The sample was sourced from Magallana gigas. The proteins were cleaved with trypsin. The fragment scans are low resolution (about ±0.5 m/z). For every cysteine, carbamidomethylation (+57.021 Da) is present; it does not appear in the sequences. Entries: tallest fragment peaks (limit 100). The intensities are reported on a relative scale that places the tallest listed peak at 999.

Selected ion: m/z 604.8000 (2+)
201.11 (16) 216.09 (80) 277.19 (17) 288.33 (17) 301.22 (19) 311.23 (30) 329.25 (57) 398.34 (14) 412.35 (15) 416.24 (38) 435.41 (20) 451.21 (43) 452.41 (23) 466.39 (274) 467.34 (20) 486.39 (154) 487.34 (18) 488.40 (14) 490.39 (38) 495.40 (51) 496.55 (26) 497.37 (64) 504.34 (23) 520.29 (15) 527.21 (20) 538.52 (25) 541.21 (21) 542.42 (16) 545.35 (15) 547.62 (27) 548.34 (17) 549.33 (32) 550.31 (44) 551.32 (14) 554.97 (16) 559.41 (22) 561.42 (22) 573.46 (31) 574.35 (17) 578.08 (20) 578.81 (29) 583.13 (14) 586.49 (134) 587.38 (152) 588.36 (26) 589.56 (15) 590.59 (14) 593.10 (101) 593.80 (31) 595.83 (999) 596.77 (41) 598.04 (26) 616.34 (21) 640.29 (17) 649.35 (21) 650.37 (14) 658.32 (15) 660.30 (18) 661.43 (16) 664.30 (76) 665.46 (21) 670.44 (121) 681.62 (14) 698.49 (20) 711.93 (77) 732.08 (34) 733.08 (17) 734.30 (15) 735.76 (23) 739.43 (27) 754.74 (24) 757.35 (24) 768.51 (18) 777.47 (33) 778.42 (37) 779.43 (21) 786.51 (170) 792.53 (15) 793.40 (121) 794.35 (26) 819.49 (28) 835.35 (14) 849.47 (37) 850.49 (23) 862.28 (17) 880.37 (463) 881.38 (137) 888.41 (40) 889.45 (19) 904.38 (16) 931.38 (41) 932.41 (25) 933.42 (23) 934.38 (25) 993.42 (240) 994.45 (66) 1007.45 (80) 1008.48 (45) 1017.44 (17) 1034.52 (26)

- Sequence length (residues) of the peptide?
  10 residues.

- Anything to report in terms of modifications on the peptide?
  No modifications to list.

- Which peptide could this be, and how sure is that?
  - NTLSEDNFLR | 0.99

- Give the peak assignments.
  p-H2O 2+ (595.83), y7 (880.37), y8 (993.42), y7 isotope (881.38), y6 (793.40), b2 (216.09), y5 (664.30), y8 isotope (994.45), b3 (329.25), b4 (416.24), y4 (549.33), b3-H2O (311.23), y6 isotope (794.35), b9 (1034.52), b7-NH3 (757.35), y5 isotope (665.46), b5-H2O (527.21)

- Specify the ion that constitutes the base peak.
  The peak at m/z 595.83 is assigned to p-H2O 2+, which represents the whole peptide after loss of water.

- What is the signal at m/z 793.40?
  It is y6 at m/z 793.40: the last 6 residues (EDNFLR), charge 1+.

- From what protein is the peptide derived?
  Sema domain-containing protein (A0A8W8LTF4), residues 1450 to 1459 (other genes whose proteins hold it: 1).